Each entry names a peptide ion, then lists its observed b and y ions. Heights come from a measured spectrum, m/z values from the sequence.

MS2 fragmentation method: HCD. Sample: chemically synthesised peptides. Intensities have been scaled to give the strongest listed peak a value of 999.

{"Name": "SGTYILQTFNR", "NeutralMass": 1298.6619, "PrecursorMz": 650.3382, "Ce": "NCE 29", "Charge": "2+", "mz": [145.0608,175.1190,246.1084,289.1619,409.1718,436.2303,522.2559,537.2780,635.3399,665.3365,763.3985,778.4206,891.5047,1054.5680], "intensity": [21,99,146,64,209,120,236,280,103,440,123,999,322,104], "label": ["b2","y1","b3","y2","b4","y3","b5","y4","b6","y5","b7","y6","y7","y8"]}

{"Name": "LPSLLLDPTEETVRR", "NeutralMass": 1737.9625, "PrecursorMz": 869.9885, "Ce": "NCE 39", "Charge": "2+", "mz": [175.1190,211.1441,298.1761,411.2602,445.7382,494.2645,524.3442,531.3362,608.3200,637.4283,660.3787,664.8621,752.4553,764.9201,789.4213,890.4690,987.5218,1102.5487,1215.6328], "intensity": [384,159,679,482,17,999,150,65,13,13,52,17,120,22,16,38,630,54,40], "label": ["y1","b2","b3","b4","y7++","y8++","b5","y4","y10++","b6","y5","y11++","b7","y13++","y6","y7","y8","y9","y10"]}

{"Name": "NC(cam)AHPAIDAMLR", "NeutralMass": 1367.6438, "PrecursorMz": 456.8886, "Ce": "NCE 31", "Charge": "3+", "mz": [175.1190,210.1254,245.6440,275.0808,288.2030,290.6185,303.1574,326.1370,346.1180,419.2435,443.7444,483.1769,490.2806,512.2739,547.7924,605.3076,627.8077,718.3916,789.4287,886.4815,950.4149], "intensity": [236,12,15,119,332,11,13,68,45,513,173,122,741,114,46,999,149,266,159,943,12], "label": ["y1","y3++","y4++","b2","y2","b5++","y5++","b6++","b3","y3","y8++","b4","y4","y9++","y10++","y5","y11++","y6","y7","y8","b9"]}

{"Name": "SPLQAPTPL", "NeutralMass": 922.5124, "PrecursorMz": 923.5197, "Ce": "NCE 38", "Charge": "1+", "mz": [132.1019,185.0921,229.1547,298.1761,330.2024,426.2347,427.2551,497.2718,498.2922,594.3246,695.3723], "intensity": [3,208,999,222,62,249,25,82,14,6,2], "label": ["y1","b2","y2","b3","y3","b4","y4","b5","y5","b6","b7"]}

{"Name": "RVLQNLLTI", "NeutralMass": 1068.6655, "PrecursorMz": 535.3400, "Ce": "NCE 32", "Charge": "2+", "mz": [132.1019,233.1496,249.1634,256.1768,306.1848,346.2336,362.7269,369.2609,469.7927,497.3195,611.3624,724.4464,837.5305,938.5782], "intensity": [217,663,85,28,191,14,98,97,156,221,999,924,830,148], "label": ["y1","y2","b4++","b2","b5++","y3","b6++","b3","b8++","b4","b5","b6","b7","b8"]}

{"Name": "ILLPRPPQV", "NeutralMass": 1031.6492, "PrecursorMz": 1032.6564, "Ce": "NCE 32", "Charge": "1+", "mz": [227.1754,340.2595,343.1976,440.2504,593.4133,693.4042,806.4883,915.5775], "intensity": [88,40,67,999,614,153,27,86], "label": ["b2","b3","y3","y4","b5","y6","y7","b8"]}

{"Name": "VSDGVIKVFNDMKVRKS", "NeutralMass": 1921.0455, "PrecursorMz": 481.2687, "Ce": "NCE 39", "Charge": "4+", "mz": [106.0499,187.1077,234.1448,309.2083,359.1561,374.7285,390.2459,432.2420,451.2553,473.2738,489.3144,540.9800,562.7977,579.3223,608.3330,612.3319,617.4093,676.3794,699.4036,732.9214,748.4498,810.9664,863.4767,868.4798,977.5197,1124.5881,1223.6565], "intensity": [878,274,143,225,467,709,304,109,99,48,999,83,465,86,145,541,921,942,90,382,483,97,356,60,373,567,371], "label": ["y1","b2","y2","y5++","b4","y6++","y3","y7++","y11+++","b9++","y4","y14+++","y9++","y15+++","y16+++","y10++","y5","y11++","b7","y12++","y6","y14++","y7","y15++","y8","y9","y10"]}